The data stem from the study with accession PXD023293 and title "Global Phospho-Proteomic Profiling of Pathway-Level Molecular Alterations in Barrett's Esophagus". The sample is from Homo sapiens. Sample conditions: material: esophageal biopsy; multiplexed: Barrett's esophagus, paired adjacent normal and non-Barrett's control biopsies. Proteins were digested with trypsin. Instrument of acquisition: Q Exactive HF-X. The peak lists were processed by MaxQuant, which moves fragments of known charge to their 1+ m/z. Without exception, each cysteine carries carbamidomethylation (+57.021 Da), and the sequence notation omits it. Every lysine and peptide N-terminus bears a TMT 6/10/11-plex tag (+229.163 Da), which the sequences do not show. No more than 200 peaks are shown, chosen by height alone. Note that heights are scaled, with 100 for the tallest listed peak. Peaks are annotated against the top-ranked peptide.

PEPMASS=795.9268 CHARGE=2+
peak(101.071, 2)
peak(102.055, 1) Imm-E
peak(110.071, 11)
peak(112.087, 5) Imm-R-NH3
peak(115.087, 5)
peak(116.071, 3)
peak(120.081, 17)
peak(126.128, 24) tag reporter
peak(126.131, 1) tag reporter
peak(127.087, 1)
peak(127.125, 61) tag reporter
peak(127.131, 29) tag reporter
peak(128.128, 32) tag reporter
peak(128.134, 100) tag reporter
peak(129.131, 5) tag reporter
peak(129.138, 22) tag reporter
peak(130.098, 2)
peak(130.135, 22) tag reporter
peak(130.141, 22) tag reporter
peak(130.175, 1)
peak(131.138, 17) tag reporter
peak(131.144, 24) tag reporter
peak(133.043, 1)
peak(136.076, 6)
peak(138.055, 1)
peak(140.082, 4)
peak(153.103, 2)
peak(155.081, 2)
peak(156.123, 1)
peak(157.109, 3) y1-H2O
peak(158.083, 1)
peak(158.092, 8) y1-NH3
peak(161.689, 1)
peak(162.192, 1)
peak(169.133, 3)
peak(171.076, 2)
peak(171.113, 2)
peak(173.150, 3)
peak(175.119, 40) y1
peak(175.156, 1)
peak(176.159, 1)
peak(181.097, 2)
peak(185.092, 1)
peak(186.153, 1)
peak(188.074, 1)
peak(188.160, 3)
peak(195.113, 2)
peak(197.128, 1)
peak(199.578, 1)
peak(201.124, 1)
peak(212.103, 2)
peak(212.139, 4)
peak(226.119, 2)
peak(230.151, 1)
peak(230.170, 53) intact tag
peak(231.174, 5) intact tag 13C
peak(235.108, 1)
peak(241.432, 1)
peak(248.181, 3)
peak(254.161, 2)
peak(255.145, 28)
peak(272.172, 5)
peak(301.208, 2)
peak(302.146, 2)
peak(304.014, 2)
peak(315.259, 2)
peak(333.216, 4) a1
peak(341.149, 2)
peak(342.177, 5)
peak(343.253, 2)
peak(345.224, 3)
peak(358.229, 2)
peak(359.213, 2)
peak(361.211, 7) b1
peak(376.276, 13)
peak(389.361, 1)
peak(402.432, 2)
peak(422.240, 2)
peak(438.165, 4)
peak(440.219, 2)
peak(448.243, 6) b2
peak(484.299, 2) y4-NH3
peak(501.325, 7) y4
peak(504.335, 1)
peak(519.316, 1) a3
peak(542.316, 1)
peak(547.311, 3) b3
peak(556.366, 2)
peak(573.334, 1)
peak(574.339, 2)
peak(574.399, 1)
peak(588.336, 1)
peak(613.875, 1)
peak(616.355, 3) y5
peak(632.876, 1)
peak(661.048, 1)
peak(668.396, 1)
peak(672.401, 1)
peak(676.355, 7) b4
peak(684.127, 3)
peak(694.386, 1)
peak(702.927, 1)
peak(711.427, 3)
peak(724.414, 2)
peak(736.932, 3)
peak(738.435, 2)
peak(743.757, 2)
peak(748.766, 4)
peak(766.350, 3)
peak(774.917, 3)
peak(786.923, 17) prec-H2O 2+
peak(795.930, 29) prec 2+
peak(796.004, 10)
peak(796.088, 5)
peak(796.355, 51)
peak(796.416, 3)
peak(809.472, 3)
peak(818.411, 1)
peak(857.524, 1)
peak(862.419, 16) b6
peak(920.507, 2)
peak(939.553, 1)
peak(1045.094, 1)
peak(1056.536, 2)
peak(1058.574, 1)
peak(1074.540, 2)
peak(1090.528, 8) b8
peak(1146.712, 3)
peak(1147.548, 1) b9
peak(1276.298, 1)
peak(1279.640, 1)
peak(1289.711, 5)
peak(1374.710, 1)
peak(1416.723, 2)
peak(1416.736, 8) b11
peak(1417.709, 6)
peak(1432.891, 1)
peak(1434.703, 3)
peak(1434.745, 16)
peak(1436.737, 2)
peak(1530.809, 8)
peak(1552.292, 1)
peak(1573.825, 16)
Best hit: MSVEADIN(deam)GLRR
Confidence: confident, 99%
Mods: deamidation on N8
Backbone bonds with an ion: 9 of 11
Order not shown by the fragments: A5-D6, L10-R11